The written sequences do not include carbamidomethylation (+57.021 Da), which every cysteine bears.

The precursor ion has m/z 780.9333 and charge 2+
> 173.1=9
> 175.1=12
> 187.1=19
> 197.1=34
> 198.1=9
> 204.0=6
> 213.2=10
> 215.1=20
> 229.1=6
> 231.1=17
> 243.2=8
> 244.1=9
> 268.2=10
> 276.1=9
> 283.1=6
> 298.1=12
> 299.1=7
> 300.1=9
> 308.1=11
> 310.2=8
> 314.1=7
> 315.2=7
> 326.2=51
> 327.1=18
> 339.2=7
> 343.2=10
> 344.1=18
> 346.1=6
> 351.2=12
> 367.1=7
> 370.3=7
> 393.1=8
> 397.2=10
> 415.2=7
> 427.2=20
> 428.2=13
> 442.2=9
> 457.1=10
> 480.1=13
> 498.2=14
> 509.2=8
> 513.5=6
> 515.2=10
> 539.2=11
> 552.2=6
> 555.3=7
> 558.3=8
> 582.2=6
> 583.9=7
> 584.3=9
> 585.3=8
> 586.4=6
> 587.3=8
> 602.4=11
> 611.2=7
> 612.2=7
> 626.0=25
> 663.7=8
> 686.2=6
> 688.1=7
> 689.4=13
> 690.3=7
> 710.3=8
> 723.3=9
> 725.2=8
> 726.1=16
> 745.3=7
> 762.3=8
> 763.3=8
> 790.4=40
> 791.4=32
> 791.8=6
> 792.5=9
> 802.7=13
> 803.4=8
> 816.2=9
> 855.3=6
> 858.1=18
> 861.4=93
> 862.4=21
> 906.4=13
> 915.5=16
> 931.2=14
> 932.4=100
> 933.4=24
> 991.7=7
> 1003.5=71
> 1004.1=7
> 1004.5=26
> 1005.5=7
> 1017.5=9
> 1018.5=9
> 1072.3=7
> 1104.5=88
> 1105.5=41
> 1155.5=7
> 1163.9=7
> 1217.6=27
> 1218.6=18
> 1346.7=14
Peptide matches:
#1 ITELTAAATSNLVTR, 0.99
PTMs: none
Elemental formula: C66H117N19O24
Theoretical neutral mass: 1559.8519 Da
Precursor mass error: +0.1 ppm
Explained intensity: 51%
Bonds covered: 11 of 14
Protein match: Carbohydrate-selective porin OprB (Tery_0838, Q117S3)
Protein positions: 124-138
Observed mass: 1559.852 Da
Stretches of unproven order: I1-T2, N11-V13
Marked peaks: 175.1 y1, 276.1 y2, 602.4 y5, 689.4 y6, 790.4 y7, 861.4 y8, 932.4 y9, 1003.5 y10, 1104.5 y11, 1217.6 y12, 1346.7 y13, 215.1 b2, 344.1 b3, 457.1 b4, 558.3 b5, 584.3 y5-H2O, 197.1 b2-H2O, 326.2 b3-H2O, 611.2 b6-H2O, 612.2 b6-NH3, 187.1 a2, 690.3 y6 iso1, 862.4 y8 iso1, 933.4 y9 iso1, 1105.5 y11 iso1, 1218.6 y12 iso1

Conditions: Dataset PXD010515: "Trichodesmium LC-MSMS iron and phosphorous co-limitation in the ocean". Origin (species): Trichodesmium erythraeum IMS101. The sample: strain: IMS101. The proteins underwent trypsin digestion. MS/MS acquired on Orbitrap Fusion. Fragment masses are of low resolution, good to about 0.5 m/z.